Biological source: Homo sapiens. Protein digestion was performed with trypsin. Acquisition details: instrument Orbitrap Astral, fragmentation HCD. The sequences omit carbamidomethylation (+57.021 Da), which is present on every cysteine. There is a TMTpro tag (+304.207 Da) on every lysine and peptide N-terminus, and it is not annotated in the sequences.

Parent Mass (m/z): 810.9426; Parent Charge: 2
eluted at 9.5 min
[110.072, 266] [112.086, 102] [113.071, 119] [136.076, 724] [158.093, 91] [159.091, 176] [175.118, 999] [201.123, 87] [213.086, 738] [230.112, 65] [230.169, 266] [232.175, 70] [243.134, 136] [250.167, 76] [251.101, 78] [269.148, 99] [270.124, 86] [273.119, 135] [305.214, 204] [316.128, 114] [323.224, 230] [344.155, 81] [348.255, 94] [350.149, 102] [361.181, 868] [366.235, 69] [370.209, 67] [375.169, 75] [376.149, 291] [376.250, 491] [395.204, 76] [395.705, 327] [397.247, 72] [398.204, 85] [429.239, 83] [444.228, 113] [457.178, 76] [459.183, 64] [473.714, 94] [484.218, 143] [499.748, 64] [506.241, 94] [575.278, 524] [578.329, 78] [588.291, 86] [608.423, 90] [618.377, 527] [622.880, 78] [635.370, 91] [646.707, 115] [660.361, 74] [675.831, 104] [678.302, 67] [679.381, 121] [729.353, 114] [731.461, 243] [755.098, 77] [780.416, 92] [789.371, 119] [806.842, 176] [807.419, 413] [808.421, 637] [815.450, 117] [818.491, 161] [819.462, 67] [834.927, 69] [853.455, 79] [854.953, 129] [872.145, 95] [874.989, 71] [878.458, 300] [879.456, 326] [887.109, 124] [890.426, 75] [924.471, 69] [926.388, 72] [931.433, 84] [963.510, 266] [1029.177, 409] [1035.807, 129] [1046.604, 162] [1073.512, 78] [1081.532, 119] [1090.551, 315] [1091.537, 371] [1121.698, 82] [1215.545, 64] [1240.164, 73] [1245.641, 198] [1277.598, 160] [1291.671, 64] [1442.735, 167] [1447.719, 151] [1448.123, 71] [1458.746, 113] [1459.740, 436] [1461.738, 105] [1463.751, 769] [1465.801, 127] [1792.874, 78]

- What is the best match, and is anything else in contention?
  AIEISLDVDADR (confidence 0.99)

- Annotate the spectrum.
  imm(R-NH3) (112.086), y1-NH3 (158.093), y1 (175.118), y2-NH3 (273.119), whole tag (305.214), y3-NH3 (344.155), a1 (348.255), y3 (361.181), b1 (376.250), y4-NH3 (459.183), y5 (575.278), b3 (618.377), b4 (731.461), b5 (818.491), y8 (890.426), b7 (1046.604), y11 (1245.641)

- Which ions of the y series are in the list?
  y1, y3, y5, y8 and y11.

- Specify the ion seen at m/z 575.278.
  m/z 575.278 is identified as y5, representing the last 5 residues (VDADR), charge 1+.